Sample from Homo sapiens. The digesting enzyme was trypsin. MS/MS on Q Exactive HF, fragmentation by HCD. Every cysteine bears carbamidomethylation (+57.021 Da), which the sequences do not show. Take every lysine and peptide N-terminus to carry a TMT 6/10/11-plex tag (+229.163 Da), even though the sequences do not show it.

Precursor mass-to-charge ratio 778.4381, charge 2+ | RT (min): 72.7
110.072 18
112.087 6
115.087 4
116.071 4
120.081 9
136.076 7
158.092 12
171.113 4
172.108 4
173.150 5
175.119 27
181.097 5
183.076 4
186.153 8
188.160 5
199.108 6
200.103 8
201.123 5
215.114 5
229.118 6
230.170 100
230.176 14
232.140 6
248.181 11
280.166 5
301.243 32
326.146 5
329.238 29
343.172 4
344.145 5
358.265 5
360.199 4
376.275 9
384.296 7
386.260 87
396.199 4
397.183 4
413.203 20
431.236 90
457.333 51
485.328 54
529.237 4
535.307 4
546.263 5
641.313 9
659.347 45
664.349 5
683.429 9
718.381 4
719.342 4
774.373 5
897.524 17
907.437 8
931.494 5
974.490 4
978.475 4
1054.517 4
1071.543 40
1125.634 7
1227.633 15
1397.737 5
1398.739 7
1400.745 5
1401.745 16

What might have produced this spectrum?
VGVPTVDLDAQGR (almost certain, 99%)

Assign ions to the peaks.
230.170 = cleaved tag, 431.236 = y4, 386.260 = b2, 485.328 = b3, 457.333 = a3, 659.347 = y6, 1071.543 = y10, 301.243 = a1, 329.238 = b1, 175.119 = y1, 413.203 = int PTVD, 897.524 = b7, 1227.633 = y12, 158.092 = y1-NH3, 683.429 = b5, 641.313 = int PTVDLD, 200.103 = int AQ, 1125.634 = b9, 199.108 = int PT, 232.140 = y2, 112.087 = immonium R-NH3, 229.118 = int DL, 774.373 = y7, 201.123 = int TV, 215.114 = y2-NH3, 546.263 = y5, 181.097 = int PT-H2O, 358.265 = a2, 344.145 = int DLD, 171.113 = int PT-CO, 974.490 = y9, 360.199 = y3, 343.172 = y3-NH3, 1054.517 = y10-NH3, 172.108 = int AQ-CO, 529.237 = y5-NH3

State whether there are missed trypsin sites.
The peptide contains none.